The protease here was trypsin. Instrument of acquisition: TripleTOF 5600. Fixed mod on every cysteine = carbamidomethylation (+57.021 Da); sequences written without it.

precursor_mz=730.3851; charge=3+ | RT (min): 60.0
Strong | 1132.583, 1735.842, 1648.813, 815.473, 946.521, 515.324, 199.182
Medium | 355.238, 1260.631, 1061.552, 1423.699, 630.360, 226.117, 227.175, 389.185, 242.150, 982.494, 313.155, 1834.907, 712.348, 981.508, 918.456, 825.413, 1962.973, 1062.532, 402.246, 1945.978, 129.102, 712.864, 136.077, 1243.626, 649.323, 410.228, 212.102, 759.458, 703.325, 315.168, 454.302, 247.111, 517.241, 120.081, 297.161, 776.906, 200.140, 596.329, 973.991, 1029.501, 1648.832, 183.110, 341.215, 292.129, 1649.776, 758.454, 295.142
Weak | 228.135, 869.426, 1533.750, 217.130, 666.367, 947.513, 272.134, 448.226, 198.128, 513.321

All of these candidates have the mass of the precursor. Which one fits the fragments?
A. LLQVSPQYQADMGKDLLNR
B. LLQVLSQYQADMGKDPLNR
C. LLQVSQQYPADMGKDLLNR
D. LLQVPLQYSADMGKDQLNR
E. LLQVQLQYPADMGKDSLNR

A = LLQVSPQYQADMGKDLLNR. b and y ion matches: 19 for A, 7 for B, 16 for C, 7 for D and 7 for E.

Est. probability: 99%
Ion assignments:
1132.58: y10
1735.84: y15
1648.81: y14
815.47: y7
946.52: y8
515.32: y4
199.18: a2
355.24: b3
1260.63: y11
1061.55: y9
1423.70: y12
630.36: y5
226.12: int PQ
227.18: b2
389.19: int PQY
242.15: int LQ
1834.91: y16
712.35: y12++
1962.97: y17
402.25: y3
136.08: immonium Y
1243.63: b11
315.17: int QVS
454.30: b4
517.24: int PQYQ
200.14: int QV-CO
341.22: int LQV
292.13: int QY
758.45: y6
228.14: int QV
1533.75: y13-H2O
272.13: y2-NH3